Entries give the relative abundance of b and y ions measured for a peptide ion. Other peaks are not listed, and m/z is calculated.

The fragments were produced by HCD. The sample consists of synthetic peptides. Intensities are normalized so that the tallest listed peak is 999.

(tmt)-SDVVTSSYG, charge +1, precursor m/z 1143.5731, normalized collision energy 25
mz[317.202]=100 b1
mz[432.229]=430 b2
mz[531.298]=589 b3
mz[630.366]=999 b4
mz[731.414]=589 b5
mz[818.446]=470 b6
mz[905.478]=519 b7
mz[1068.541]=470 b8

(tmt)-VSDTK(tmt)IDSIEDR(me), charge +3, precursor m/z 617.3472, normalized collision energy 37
mz[189.135]=999 y1
mz[304.162]=559 y2
mz[329.239]=200 b1
mz[416.271]=50 b2
mz[433.204]=30 y3
mz[495.305]=180 b5^2+
mz[531.298]=460 b3
mz[546.288]=20 y4
mz[551.847]=70 b6^2+
mz[609.361]=719 b7^2+
mz[632.345]=40 b4
mz[633.320]=500 y5
mz[652.877]=220 b8^2+
mz[660.372]=519 y9^2+
mz[709.419]=90 b9^2+
mz[717.885]=30 y10^2+
mz[748.347]=70 y6
mz[761.402]=210 y11^2+
mz[773.940]=240 b10^2+
mz[831.454]=340 b11^2+
mz[861.431]=50 y7
mz[1218.689]=10 y8
mz[1521.796]=20 y11

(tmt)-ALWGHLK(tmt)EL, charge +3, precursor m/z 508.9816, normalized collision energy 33
mz[132.102]=20 y1
mz[301.207]=60 b1
mz[397.729]=999 b5^2+
mz[414.291]=160 b2
mz[434.776]=220 y5^2+
mz[454.271]=200 b6^2+
mz[463.287]=60 y6^2+
mz[556.327]=50 y7^2+
mz[600.371]=200 b3
mz[612.869]=30 y8^2+
mz[618.402]=779 y3
mz[657.392]=899 b4
mz[731.486]=589 y4
mz[794.451]=120 b5
mz[868.545]=50 y5
mz[925.567]=40 y6

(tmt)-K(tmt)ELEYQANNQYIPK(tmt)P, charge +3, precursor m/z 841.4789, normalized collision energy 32
mz[116.071]=20 y1
mz[358.739]=40 b2^2+
mz[473.328]=70 y2
mz[479.802]=110 b4^2+
mz[561.334]=80 b5^2+
mz[570.381]=999 y3
mz[625.363]=250 b6^2+
mz[660.882]=190 b7^2+
mz[683.465]=190 y4
mz[717.903]=210 b8^2+
mz[774.925]=270 b9^2+
mz[838.954]=549 b10^2+
mz[846.529]=140 y5
mz[920.486]=260 b11^2+
mz[958.597]=80 b4
mz[968.504]=40 y14^2+
mz[977.028]=80 b12^2+
mz[1121.661]=40 b5
mz[1202.673]=30 y8
mz[1249.719]=60 b6
mz[1320.756]=40 b7

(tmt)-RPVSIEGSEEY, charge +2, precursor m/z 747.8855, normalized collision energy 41
mz[182.081]=999 y1
mz[386.271]=829 b1
mz[391.758]=180 b5^2+
mz[456.279]=939 b6^2+
mz[484.790]=829 b7^2+
mz[528.306]=569 b8^2+
mz[592.827]=549 b9^2+
mz[657.349]=230 b10^2+
mz[669.424]=360 b4
mz[782.509]=220 b5
mz[911.551]=519 b6
mz[968.573]=430 b7
mz[1055.605]=340 b8
mz[1184.647]=330 b9